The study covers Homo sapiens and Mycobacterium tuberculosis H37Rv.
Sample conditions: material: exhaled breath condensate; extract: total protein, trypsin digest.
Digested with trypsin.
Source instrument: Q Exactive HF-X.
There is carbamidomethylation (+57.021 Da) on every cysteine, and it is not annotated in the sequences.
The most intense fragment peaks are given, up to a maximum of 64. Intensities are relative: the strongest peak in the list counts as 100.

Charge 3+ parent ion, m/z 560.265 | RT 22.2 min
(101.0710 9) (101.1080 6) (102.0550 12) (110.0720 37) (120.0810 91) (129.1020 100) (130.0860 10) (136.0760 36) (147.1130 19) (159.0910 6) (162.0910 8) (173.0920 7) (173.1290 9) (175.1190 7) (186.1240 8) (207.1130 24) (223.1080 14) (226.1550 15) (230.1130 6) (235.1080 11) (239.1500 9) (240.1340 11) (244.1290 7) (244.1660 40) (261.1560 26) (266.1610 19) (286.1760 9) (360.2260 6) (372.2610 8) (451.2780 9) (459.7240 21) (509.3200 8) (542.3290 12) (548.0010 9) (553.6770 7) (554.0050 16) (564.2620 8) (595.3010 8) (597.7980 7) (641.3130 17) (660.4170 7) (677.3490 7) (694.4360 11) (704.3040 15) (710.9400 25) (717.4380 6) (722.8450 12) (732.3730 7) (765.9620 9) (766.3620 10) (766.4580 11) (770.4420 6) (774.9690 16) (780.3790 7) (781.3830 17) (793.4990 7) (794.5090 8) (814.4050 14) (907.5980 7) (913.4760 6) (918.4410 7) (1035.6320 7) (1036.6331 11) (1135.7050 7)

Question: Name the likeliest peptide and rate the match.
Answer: FSYSSGHVHLSSENK
Probability correct: 0.99

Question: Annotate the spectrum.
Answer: 129.1020: y1-18; 120.0810: Imm-F; 110.0720: Imm-H; 136.0760: Imm-Y; 261.1560: y2; 207.1130: a2; 147.1130: y1; 641.3130: y12(2+); 814.4050: y7; 722.8450: y13(2+); 102.0550: Imm-E; 235.1080: b2; 130.0860: y1-17; 766.3620: y14(2+); 564.2620: y5; 244.1290: y2-17; 597.7980: y11(2+); 677.3490: y6; 230.1130: y4-18(2+); 913.4760: y8; 101.1080: Imm-K

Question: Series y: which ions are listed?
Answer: y1, y2, y5, y6, y7, y8, y11, y12, y13 and y14.

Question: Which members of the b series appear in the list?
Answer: b2.

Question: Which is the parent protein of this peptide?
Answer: Complement C5 (C5, P01031, Homo sapiens), residues 64 to 78.

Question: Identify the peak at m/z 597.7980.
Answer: The peak at m/z 597.7980 comes from y11(2+), that is, the last 11 residues (SGHVHLSSENK), charge 2+.